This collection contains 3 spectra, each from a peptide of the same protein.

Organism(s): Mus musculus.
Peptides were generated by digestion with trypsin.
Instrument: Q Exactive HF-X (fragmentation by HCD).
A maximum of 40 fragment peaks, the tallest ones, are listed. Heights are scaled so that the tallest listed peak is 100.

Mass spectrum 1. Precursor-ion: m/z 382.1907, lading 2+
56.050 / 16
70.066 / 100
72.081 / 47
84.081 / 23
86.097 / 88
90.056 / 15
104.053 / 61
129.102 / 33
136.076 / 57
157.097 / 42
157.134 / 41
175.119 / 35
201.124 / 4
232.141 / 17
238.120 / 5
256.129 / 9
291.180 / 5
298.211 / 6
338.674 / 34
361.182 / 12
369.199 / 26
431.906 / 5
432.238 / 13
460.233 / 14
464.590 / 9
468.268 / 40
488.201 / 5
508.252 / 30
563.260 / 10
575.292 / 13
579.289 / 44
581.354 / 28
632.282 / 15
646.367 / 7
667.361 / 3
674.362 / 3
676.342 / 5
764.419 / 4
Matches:
1. SPAFEGR | 0.99
Ion assignments: 175.119: y1, 232.141: y2, 361.182: y3, 508.252: y4, 579.289: y5, 676.342: y6, 338.674: y6^2, 256.129: b3, 238.120: b3-H2O, 157.097: a2, 70.066: immonium P

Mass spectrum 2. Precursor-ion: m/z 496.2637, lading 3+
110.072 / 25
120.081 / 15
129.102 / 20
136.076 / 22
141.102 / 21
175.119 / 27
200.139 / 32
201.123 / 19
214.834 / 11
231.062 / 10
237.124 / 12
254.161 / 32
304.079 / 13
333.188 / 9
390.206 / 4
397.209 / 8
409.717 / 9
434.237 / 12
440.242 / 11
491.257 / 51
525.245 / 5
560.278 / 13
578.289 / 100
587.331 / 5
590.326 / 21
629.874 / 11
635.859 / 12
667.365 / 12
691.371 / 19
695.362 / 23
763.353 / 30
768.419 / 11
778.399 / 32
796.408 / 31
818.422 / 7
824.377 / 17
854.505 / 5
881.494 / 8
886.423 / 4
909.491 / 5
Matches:
1. RPWPSATLSGTSAR | 0.99
Ion assignments: 175.119: y1, 333.188: y3, 434.237: y4, 491.257: y5, 578.289: y6, 691.371: y7, 254.161: b2, 440.242: b3, 695.362: b6, 796.408: b7, 909.491: b8, 237.124: y5-H2O^2, 560.278: y6-H2O, 778.399: b7-H2O, 667.365: a6, 768.419: a7, 881.494: a8, 201.123: int LS

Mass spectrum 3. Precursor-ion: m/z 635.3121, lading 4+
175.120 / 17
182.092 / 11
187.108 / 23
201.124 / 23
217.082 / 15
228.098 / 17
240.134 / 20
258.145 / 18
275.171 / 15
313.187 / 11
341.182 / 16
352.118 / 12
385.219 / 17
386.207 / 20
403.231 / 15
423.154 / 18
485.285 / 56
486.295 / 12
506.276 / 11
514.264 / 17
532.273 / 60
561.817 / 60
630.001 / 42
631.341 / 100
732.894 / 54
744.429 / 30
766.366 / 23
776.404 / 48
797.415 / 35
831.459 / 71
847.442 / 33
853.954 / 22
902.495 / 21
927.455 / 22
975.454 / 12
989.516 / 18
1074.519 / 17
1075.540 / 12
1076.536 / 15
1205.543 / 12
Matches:
1. VSATERPADFTTDASSASLVEQQK | 0.99
Ion assignments: 275.171: y2, 403.231: y3, 532.273: y4, 631.341: y5, 744.429: y6, 831.459: y7, 902.495: y8, 989.516: y9, 187.108: b2, 258.145: b3, 927.455: b9, 1074.519: b10, 385.219: y3-H2O, 386.207: y3-NH3, 514.264: y4-H2O, 240.134: b3-H2O, 341.182: b4-H2O, 201.124: int SL, 217.082: int TD

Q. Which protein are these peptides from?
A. Death-inducer obliterator 1 (Dido1, Q8C9B9).